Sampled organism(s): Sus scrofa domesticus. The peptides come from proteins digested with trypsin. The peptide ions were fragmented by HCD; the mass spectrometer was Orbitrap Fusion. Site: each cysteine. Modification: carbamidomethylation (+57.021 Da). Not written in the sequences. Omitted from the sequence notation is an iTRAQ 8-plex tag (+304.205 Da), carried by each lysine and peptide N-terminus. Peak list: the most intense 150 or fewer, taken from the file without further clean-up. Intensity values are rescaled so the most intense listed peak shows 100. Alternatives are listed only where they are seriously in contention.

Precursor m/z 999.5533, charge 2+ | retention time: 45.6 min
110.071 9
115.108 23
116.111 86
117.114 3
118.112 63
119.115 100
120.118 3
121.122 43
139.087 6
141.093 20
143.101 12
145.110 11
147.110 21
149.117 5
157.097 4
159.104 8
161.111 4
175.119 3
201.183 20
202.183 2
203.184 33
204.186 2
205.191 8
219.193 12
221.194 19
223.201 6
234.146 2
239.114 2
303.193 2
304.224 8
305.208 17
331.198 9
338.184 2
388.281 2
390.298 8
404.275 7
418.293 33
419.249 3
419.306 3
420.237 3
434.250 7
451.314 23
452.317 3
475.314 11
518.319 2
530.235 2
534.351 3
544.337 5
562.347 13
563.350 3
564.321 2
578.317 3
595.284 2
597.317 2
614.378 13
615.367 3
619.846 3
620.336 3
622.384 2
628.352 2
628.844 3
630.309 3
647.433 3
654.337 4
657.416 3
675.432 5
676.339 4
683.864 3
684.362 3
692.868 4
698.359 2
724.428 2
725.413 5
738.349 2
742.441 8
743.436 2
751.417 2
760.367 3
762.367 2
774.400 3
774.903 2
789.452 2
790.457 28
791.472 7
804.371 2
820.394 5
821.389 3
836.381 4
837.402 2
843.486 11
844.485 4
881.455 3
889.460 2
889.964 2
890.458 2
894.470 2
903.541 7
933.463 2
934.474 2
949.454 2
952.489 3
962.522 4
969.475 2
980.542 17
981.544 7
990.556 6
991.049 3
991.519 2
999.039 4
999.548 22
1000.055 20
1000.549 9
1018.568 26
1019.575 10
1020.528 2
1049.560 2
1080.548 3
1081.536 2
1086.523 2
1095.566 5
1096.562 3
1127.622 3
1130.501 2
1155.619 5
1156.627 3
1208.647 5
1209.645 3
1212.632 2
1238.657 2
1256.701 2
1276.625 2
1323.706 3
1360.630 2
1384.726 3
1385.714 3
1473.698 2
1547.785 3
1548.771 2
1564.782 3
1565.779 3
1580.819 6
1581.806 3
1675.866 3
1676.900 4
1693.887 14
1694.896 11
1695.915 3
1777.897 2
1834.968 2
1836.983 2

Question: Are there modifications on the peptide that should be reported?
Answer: No reportable modification.

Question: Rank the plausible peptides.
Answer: LGSIDIDHTQYK
Probability correct: 99%

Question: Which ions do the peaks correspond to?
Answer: y1 +K = 451.314 | y2 +Y = 614.378 | y3 +Q = 742.441 | y4 +T = 843.486 | y5 +H = 980.542 | y6 +D = 1095.566 | y7 +I = 1208.647 | y11 = 1580.819 | b1 +L = 418.293 | b2 +G = 475.314 | b3 +S = 562.347 | b4 +I = 675.432 | b5 +D = 790.457 | b6 +I = 903.541 | b7 +D = 1018.568 | b8 +H = 1155.619 | b8 2+ = 578.317 | b9 2+ +T = 628.844 | b10 +Q = 1384.726 | b10 2+ = 692.868 | b11 +Y = 1547.785 | b11 2+ = 774.400 | y3-H2O = 724.428 | y3-NH3 = 725.413 | y5-H2O = 962.522 | b3-H2O = 544.337 | b4-H2O = 657.416 | b9-H2O = 1238.657 | b9-H2O 2+ = 619.846 | b10-H2O 2+ = 683.864 | a1 = 390.298 | a3 = 534.351 | a4 = 647.433 | precursor-H2O 2+ = 990.556 | precursor 2+ = 999.548 | int. HT = 239.114 | int. HTQY = 530.235 | immonium H = 110.071 | tag reporter = 115.108 | tag reporter = 116.111 | tag reporter = 117.114 | tag reporter = 118.112 | tag reporter = 119.115 | tag reporter = 120.118 | tag reporter = 121.122 | y1 M+1 = 452.317 | b3 M+1 = 563.350 | b10-H2O 2+ M+1 = 684.362 | b11 2+ M+1 = 774.903 | y4 M+1 = 844.485 | y5 M+1 = 981.544 | precursor-H2O 2+ M+1 = 991.049 | precursor 2+ M+1 = 1000.055 | precursor 2+ M+2 = 1000.549 | b7 M+1 = 1019.575 | y6 M+1 = 1096.562 | b8 M+1 = 1156.627 | y7 M+1 = 1209.645

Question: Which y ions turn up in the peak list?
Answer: y1, y2, y3, y4, y5, y6, y7 and y11.

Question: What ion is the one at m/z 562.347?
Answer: The peak at m/z 562.347 belongs to b3, i.e. the first 3 residues (LGS), charge 1+.